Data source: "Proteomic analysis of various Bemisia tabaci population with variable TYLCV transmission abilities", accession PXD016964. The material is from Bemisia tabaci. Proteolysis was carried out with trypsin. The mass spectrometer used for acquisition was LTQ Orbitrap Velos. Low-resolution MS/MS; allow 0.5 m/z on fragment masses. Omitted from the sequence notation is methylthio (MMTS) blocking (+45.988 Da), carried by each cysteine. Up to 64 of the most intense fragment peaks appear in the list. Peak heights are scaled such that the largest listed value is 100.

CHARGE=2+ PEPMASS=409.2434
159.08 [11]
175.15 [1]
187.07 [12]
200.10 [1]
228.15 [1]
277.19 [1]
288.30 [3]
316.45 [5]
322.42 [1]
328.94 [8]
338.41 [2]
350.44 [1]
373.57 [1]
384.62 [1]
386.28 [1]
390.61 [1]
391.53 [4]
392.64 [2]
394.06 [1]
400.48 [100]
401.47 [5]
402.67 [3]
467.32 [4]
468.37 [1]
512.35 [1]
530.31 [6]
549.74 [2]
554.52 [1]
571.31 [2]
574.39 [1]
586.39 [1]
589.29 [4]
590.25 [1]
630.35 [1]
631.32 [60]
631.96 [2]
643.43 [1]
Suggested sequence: SVTEILR (confidence 98%)
Intensity explained: 73% | Bonds covered: 1 of 6 | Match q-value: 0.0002 | Taxon: Bemisia tabaci | Order taken from the database: S1-V2, T3-R7
Peaks accounted for: a2 159.08, b2 187.07, y5^2+ 316.45, precursor-H2O^2+ 400.48, y5 631.32